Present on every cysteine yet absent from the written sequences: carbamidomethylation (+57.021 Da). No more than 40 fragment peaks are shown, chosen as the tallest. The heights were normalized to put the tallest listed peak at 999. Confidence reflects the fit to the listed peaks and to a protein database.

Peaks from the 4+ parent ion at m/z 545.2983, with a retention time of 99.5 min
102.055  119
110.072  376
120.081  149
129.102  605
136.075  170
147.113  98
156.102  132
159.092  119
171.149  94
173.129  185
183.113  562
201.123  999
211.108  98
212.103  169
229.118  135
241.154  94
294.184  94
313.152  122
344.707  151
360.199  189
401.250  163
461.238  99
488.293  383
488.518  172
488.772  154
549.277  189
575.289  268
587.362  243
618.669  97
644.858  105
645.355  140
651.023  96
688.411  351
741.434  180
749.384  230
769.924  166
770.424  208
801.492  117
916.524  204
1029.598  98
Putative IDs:
- EVPNTVHLMQLDITVKQGR: very high, 99%
Modifications: none
Formula: C94H160N28O29S
Monoisotopic mass: 2177.1627 Da
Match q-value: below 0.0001
Source protein: NADH dehydrogenase [ubiquinone] 1 alpha subcomplex subunit 6 (Ndufa6, Q9CQZ5)
Position in protein: 45-63
Observed mass: 2177.164 Da
Order not fixed by the main ion series: E1-V2, P3-V6, H7-L8, M9-Q10, Q17-R19
Annotation: 102.055 (a1) | 110.072 (immonium H) | 201.123 (a2) | 211.108 (b2-H2O) | 212.103 (internal-PN) | 229.118 (b2) | 294.184 (y5^2) | 313.152 (internal-PNT) | 344.707 (y6^2) | 360.199 (y3) | 401.250 (y7^2) | 488.293 (y4) | 549.277 (internal-PNTVH) | 575.289 (b10^2) | 587.362 (y5) | 644.858 (y11^2) | 645.355 (y11^2 isotope) | 688.411 (y6) | 769.924 (y13^2) | 770.424 (y13^2 isotope) | 801.492 (y7) | 916.524 (y8) | 1029.598 (y9)

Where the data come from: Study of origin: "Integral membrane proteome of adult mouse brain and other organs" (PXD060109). The sample comes from Mus musculus. Conditions of this sample: genotype: wild type; material: heart; extract: integral membrane fraction (carbonate-extracted); time: adult. The proteins had been digested by trypsin.